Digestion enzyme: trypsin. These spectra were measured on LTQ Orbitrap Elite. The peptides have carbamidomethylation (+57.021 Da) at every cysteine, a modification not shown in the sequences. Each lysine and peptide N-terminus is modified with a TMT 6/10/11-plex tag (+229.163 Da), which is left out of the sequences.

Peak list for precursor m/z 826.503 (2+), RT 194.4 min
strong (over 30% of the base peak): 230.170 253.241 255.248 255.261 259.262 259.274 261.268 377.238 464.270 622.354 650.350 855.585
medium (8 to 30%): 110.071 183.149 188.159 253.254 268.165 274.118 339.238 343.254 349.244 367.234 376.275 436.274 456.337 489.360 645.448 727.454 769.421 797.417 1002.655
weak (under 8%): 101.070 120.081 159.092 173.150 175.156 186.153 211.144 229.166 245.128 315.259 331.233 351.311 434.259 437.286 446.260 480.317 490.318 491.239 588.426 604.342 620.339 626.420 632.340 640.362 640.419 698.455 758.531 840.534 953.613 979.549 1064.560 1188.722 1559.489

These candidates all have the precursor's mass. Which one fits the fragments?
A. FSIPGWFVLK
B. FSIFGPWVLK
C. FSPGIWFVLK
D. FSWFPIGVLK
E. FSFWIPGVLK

Answer: D

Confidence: 0.99
Annotated peaks: y1 +K = 376.275 | y2 +L = 489.360 | y3 +V = 588.426 | y4 +G = 645.448 | y5 +I = 758.531 | y6 +P = 855.585 | y7 +F = 1002.655 | y8 +W = 1188.722 | b1 +F = 377.238 | b2 +S = 464.270 | b3 +W = 650.350 | b4 +F = 797.417 | b2-H2O = 446.260 | b3-H2O = 632.340 | a1 = 349.244 | a2 = 436.274 | a3 = 622.354 | a4 = 769.421 | internal PIG = 268.165 | internal PIGV = 367.234 | internal PIGVL = 480.317 | imm. F = 120.081 | imm. W = 159.092 | whole tag = 230.170